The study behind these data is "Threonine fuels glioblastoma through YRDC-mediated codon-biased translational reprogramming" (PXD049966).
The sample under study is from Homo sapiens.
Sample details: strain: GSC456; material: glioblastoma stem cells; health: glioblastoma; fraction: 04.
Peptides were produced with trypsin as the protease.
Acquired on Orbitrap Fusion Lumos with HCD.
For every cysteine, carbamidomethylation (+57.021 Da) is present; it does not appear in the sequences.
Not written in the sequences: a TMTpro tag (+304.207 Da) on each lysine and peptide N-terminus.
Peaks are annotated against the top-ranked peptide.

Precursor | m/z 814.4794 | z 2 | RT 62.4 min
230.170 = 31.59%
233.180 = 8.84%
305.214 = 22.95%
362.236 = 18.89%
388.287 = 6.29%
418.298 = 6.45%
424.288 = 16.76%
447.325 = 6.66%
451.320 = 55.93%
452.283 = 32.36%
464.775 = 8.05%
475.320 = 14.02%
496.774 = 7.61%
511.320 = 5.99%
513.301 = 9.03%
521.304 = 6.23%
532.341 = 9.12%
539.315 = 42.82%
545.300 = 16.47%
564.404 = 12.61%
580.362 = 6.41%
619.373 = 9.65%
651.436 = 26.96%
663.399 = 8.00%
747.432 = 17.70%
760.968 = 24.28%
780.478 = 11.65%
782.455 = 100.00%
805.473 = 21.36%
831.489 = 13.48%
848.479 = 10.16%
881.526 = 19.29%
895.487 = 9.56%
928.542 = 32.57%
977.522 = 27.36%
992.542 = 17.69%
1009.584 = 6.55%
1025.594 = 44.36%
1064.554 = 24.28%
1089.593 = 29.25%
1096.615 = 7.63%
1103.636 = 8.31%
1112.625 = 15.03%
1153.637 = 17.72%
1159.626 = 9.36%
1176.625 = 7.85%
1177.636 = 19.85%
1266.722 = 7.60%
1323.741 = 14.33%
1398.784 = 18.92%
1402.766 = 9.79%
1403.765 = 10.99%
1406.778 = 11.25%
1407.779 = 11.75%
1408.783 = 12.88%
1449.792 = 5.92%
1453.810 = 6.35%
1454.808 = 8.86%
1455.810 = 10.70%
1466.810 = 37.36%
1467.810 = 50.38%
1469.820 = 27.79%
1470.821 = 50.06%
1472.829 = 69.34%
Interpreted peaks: 451.32 y1+ +K | 564.40 y2+ +L | 651.44 y3+ +S | 780.48 y4+ +E | 881.53 y5+ +T | 1009.58 y6+ +Q | 1096.62 y7+ +S | 1153.64 y8+ +G | 1266.72 y9+ +L | 362.24 b1+ +G | 475.32 b2+ +L | 532.34 b3+ +G | 619.37 b4+ +S | 747.43 b5+ +Q | 848.48 b6+ +T | 977.52 b7+ +E | 1064.55 b8+ +S | 1177.64 b9+ +L | 1159.63 b9-H2O+ | 447.33 a2+ | 805.47 precursor-H2O++ | 305.21 tag ion
Interpretation: GLGSQTESLK, high
Theoretical neutral mass: 1626.9438 Da | Error: +0.3 ppm | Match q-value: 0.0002 | Measured neutral mass: 1626.944 Da